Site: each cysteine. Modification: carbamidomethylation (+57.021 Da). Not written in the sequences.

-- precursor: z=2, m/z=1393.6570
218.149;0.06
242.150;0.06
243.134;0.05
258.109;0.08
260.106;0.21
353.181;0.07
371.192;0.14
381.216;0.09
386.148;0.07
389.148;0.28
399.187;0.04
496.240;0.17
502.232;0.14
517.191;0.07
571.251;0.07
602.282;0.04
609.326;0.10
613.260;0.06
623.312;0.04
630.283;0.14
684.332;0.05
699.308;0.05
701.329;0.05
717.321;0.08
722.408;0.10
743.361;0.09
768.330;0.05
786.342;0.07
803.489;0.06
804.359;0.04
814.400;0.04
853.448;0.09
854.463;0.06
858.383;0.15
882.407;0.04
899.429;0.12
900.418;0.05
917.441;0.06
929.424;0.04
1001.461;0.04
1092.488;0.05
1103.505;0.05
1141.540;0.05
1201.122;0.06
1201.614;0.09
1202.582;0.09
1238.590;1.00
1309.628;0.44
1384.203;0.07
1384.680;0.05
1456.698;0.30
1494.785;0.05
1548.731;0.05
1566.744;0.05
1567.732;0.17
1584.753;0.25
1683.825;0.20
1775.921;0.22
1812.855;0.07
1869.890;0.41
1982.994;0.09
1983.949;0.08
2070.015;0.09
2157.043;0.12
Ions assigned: 1238.590 [y10] | 1309.628 [y11] | 1869.890 [y16] | 1456.698 [y12] | 389.148 [b3] | 1584.753 [y13] | 260.106 [b2] | 1683.825 [y14] | 496.240 [y4] | 1567.732 [y13-NH3] | 502.232 [b4] | 371.192 [QEL internal] | 2157.043 [y19] | 899.429 [b8-H2O] | 722.408 [y6] | 609.326 [y5] | 743.361 [PCQMLL internal] | 381.216 [y3] | 2070.015 [y18] | 1202.582 [b11] | 853.448 [y7] | 1982.994 [y17] | 717.321 [b6] | 258.109 [QE internal] | 353.181 [QEL-H2O internal] | 386.148 [PCQ internal] | 517.191 [PCQM internal] | 786.342 [b7-H2O] | 1812.855 [y15] | 917.441 [b8] | 242.150 [LQ internal] | 218.149 [y2] | 613.260 [b5-NH3] | 1103.505 [b10] | 1548.731 [b14] | 1141.540 [y9] | 1566.744 [y13-H2O] | 243.134 [EL internal] | 699.308 [b6-H2O] | 900.418 [b8-NH3] | 804.359 [b7]
Candidate: MQELQSSIGEVQFAPCQMLLDYAK
ID confidence: fairly high, 90%
Modifications: only the fixed ones
Elemental formula: C121H192N30O39S3
Theoretical neutral mass: 2785.3125 Da
Precursor mass error: -4.7 ppm
Bonds covered: 20 of 23
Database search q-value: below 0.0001
From protein: Enoyl-CoA hydratase (NEMVEDRAFT_v1g195800, A7T5A3)
Protein's organism: Nematostella vectensis
Order taken from the database: M1-Q2, C16-Q17, A23-K24

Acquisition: Sample origin: Nematostella vectensis. Proteins were subjected to digestion with trypsin. Spectra were acquired by HCD fragmentation; the instrument was Q Exactive.